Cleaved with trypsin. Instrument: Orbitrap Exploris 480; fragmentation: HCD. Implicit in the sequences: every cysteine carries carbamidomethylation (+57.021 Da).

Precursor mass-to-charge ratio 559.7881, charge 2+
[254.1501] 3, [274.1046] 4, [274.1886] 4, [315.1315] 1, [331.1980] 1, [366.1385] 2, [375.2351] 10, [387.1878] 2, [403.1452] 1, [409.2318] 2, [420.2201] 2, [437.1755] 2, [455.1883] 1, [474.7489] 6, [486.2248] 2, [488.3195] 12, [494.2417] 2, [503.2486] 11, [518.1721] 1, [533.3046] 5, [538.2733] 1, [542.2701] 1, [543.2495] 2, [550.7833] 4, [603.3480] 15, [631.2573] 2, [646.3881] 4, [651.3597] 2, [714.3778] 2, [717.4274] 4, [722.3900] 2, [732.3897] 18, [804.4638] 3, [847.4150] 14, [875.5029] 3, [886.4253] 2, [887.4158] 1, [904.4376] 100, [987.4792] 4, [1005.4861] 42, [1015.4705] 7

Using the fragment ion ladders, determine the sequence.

The neutral mass of the precursor (m/z 559.7881, 2+) is 1117.562 Da.

y series from the C-terminal end, starting value H2O + H+ (19.018):
y2 274.1886: +255.1708 = a gap (could be R + V, in either order)
y3 375.2351: +101.0465 = T
y4 488.3195: +113.0844 = L/I
y5 603.3480: +115.0285 = D
y6 732.3897: +129.0417 = E
y7 847.4150: +115.0253 = D
y8 904.4376: +57.0226 = G
y9 1005.4861: +101.0485 = T
From: last y ion; to: whole peptide (MH+); difference: 113.08 = L/I

b ions, from the N-terminus, starting at a proton (1.007):
b? 387.1878: +386.1805 = a gap (residues unknown)
b? 631.2573: +244.0695 = a gap (could be D + E, or M(+15.99) + P, in either order)

Together the steps give LTGDEDLT[255.1708 Da], with each open stretch written as its mass. Any L could be I.

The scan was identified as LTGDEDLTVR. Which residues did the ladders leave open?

VR weighs 255.170, for the gap of 255.1708.
Its calculated mass is 1117.562 Da, and the precursor gives 1117.562.

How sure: 0.99
Annotation: y8 at 904.4376; y9 at 1005.4861; y6 at 732.3897; y5 at 603.3480; y7 at 847.4150; y4 at 488.3195; y9++ at 503.2486; y3 at 375.2351; int TGD at 274.1046; parent-H2O++ at 550.7833; y2 at 274.1886; y9-H2O at 987.4792; b3-H2O at 254.1501; b4 at 387.1878; y9-H2O++ at 494.2417; b6 at 631.2573; y8-H2O at 886.4253; y6-H2O at 714.3778; int TGDE at 403.1452; y8-NH3 at 887.4158
Another precursor seems to contribute: LGPEALEPHR, 2+, precursor 559.80. Ions: y3 at 409.2318; y4 at 538.2733; y5 at 651.3597; y6 at 722.3900